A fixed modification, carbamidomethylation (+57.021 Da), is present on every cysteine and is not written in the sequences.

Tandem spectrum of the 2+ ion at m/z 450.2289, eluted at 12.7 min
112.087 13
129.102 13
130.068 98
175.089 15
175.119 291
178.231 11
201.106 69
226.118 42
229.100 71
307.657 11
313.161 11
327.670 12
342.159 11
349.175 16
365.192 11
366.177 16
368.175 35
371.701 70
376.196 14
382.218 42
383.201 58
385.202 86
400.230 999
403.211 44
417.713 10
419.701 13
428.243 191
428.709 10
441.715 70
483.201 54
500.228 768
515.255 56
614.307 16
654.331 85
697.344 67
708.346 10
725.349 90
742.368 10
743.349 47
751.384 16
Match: [+26.0157]-MARDPQR [good]
Precursor error: -1.2 ppm
Explained intensity: 82%
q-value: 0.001
Order not fixed by the main ion series: P5-Q6
Fragment annotation: 400.230 is y3, 500.228 is b4, 175.119 is y1, 130.068 is a1, 385.202 is b3, 654.331 is y5-NH3, 229.100 is b2, 371.701 is y6++, 441.715 is precursor-NH3++, 201.106 is a2, 383.201 is y3-NH3, 515.255 is y4, 483.201 is b4-NH3, 226.118 is internal PQ, 382.218 is y3-H2O, 368.175 is b3-NH3, 112.087 is R-NH3 immonium, 327.670 is y5-NH3++

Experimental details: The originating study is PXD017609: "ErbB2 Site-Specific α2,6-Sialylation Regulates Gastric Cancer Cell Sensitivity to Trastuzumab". The sample was taken from Homo sapiens. The sample: material: ErbB2 immunoprecipitate, gel band. The digesting enzyme was trypsin. MS instrument: Orbitrap Fusion | fragmentation: HCD.